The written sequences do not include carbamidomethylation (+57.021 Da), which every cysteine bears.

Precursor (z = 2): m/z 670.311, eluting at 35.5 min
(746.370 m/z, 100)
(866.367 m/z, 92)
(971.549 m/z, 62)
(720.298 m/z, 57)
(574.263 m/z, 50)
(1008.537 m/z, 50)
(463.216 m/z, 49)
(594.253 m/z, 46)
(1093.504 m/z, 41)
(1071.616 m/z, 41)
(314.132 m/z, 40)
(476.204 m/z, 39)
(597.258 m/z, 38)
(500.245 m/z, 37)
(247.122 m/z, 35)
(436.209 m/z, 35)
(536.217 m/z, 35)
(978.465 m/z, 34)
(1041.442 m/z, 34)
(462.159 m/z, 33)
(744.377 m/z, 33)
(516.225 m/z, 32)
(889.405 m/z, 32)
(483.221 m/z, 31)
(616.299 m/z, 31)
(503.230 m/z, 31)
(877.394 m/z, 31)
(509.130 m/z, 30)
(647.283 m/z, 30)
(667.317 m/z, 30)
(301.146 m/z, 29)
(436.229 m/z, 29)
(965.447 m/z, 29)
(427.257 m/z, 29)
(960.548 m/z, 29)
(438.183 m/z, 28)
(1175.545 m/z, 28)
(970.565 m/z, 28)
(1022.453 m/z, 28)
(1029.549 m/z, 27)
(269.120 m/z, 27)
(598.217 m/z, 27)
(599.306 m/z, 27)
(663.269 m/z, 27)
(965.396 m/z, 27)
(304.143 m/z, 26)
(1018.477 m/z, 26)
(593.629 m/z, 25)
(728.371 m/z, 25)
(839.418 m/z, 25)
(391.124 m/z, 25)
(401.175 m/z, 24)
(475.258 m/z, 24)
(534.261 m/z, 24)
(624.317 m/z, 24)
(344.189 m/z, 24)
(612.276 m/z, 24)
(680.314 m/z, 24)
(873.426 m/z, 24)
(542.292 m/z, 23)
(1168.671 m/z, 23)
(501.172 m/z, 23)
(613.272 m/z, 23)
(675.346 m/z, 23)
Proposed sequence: ADLYMGSGAVAGVE (prob. 85%)
Elemental formula: C57H90N14O21S
Calculated monoisotopic mass: 1338.6126 Da
Bonds covered: 5 of 13
Taxon: Caulobacter vibrioides
Peptide ends: one end was not made by the enzyme
Residues the ladder does not order: A1-Y4, G6-A9, A11-G12, V13-E14
Fragment ions: 746.370 y9, 877.394 y10, 463.216 b4, 594.253 b5, 866.367 b9, 965.447 b10, 1093.504 b12, 728.371 y9-H2O, 1022.453 y11-H2O, 720.298 b7-H2O, 1018.477 b11-H2O

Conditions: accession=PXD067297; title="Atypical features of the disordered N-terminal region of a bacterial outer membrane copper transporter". Sampled organism(s): Caulobacter vibrioides NA1000. Enzymatic digestion was performed using trypsin. Spectra were acquired on timsTOF Pro.